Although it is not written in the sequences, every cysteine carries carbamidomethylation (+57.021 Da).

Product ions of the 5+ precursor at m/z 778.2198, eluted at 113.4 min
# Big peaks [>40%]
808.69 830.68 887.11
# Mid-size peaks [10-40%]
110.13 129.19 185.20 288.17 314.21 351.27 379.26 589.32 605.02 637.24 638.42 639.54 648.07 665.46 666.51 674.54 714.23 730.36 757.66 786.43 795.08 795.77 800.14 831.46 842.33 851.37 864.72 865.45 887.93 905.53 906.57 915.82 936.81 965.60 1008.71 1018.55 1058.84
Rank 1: GLAHPLKPVVM[Oxidation]LGNN[Deamidated]GLTEGVLAEIEQALEHHELIK
Match confidence: 65%
Other contenders: GLAHPLKPVVM[Oxidation]LGN[Deamidated]NGLTEGVLAEIEQALEHHELIK 15%
Same sequence; the site is what is uncertain.
Neutral mass: 3886.063 Da
Explained peaks (first sequence): 110.13: immonium H; 129.19: y1-H2O; 351.27: a4; 379.26: b4; 589.32: b6; 637.24: b12++; 665.46: b13++; 730.36: y12++; 795.08: y13++; 808.69: b16++; 830.68: y14++; 865.45: b17++; 887.11: y15++; 905.53: y7; 915.82: b18++; 936.81: y16++; 1008.71: b20++; 1018.55: y8

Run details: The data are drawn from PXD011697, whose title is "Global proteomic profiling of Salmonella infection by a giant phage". Sample conditions: organism: Salmonella enterica serovar Typhimurium; material: cells; medium: M9CA medium with glucose. Proteins were cut into peptides with trypsin. Tandem mass spectra were obtained on Orbitrap Fusion Lumos. Fragment masses are of low resolution, good to about 0.5 m/z.